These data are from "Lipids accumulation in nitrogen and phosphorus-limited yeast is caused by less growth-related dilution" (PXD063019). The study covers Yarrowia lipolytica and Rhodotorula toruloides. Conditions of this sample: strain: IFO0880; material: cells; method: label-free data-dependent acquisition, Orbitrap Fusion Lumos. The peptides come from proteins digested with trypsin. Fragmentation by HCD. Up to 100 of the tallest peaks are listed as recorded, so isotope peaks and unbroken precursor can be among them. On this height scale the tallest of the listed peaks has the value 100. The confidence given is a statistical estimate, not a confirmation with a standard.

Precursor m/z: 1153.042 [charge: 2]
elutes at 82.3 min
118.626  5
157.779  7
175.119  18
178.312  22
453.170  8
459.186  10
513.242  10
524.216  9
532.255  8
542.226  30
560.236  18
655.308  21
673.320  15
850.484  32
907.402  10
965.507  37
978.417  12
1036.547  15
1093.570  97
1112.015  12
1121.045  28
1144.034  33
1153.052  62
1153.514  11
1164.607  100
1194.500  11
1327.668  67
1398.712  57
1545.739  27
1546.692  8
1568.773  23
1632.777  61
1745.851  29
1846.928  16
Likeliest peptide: DGAGSATLSM(ox)AYAGADFTNSLLR
Probability correct: 0.99
Close rivals: none close
Modified residues: oxidation on M10; Formula: C97H153N27O36S; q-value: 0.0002; Stretches of unproven order: D1-A6, F17-L22
Fragment assignments:
y1+: 175.119
b6+: 459.186
b7-H2O+: 542.226
b7+: 560.236
b8-H2O+: 655.308
b8+: 673.320
y7+: 850.484
y8+: 965.507
b11+: 978.417
y9+: 1036.547
y10+: 1093.570
prec-CH4SO++: 1121.045
prec-H2O++: 1144.034
prec++: 1153.052
y11+: 1164.607
b13-H2O+: 1194.500
y12+: 1327.668
y13+: 1398.712
y14+: 1545.739
y15-CH4SO+: 1568.773
y15+: 1632.777
y16+: 1745.851
y17+: 1846.928